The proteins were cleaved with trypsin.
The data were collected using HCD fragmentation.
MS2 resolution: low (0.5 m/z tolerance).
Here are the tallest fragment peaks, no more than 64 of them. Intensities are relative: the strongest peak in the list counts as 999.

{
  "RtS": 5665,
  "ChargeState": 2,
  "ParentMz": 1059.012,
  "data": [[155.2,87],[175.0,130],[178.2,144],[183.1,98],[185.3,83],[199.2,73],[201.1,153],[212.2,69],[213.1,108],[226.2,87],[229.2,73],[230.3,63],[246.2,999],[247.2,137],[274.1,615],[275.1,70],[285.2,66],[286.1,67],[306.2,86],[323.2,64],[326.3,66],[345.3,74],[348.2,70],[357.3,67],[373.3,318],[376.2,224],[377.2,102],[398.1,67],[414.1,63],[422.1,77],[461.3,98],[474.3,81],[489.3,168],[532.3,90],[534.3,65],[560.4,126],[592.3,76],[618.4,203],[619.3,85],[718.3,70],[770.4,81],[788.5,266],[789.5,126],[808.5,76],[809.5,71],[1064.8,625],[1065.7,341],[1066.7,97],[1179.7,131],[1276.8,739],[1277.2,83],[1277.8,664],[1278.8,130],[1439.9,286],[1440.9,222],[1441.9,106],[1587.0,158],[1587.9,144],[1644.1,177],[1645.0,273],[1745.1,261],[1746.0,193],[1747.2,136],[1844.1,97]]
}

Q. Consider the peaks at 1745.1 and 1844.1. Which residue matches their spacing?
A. The observed gap, 99.0, agrees with the residue mass of valine (V), 99.1.

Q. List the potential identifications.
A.
- C(+57.02)LVTGFYPDYIAVEWQR	99%

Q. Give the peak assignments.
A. 175.0 y1 | 246.2 a2 | 274.1 b2 | 285.2 y2-H2O | 345.3 a3 | 373.3 b3 | 474.3 b4 | 489.3 y3 | 618.4 y4 | 619.3 y4+i | 770.4 y6-H2O | 788.5 y6 | 789.5 y6+i | 1064.8 y8 | 1065.7 y8+i | 1179.7 y9 | 1276.8 y10 | 1439.9 y11 | 1440.9 y11+i | 1587.0 y12 | 1587.9 y12+i | 1644.1 y13 | 1745.1 y14 | 1746.0 y14+i | 1844.1 y15

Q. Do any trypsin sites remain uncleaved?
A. Count: 0.